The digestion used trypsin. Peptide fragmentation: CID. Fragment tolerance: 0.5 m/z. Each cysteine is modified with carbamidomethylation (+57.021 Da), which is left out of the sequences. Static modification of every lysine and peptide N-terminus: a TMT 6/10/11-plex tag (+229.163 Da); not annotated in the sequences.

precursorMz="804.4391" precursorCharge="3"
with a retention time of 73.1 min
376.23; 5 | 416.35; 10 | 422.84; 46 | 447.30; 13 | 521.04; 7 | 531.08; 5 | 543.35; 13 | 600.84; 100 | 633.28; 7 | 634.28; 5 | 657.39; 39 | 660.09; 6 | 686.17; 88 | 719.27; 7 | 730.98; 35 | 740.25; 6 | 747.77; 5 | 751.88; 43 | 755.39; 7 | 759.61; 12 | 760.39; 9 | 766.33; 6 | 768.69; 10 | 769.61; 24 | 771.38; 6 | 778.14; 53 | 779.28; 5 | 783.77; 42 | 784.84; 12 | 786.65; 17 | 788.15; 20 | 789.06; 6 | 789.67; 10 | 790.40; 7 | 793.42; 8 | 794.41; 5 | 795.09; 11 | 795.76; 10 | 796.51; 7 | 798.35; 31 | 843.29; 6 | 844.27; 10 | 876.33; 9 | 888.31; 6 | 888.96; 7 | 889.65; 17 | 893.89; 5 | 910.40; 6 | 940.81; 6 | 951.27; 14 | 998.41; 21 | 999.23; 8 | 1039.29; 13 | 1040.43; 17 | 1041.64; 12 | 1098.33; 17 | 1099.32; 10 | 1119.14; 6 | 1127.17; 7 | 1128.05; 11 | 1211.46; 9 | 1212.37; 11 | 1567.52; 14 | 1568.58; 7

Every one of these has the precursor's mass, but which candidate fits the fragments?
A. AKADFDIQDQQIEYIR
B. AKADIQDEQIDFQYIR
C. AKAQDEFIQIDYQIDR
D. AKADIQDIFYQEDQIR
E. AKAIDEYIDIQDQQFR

Answer D: AKADIQDIFYQEDQIR.

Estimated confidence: 99%
Peak assignments: 600.84 b7²⁺ | 422.84 b4²⁺ | 657.39 b8²⁺ | 730.98 b9²⁺ | 798.35 precursor-H2O³⁺ | 998.41 b13²⁺ | 788.15 y6 | 1098.33 y8 | 1567.52 y12 | 951.27 y7 | 543.35 b6²⁺ | 1099.32 y8+i | 844.27 b4 | 1211.46 y9 | 876.33 b11²⁺ | 1568.58 y12+i | 789.06 y6+i | 660.09 y5 | 1119.14 b15²⁺ | 940.81 b12²⁺ | 531.08 y4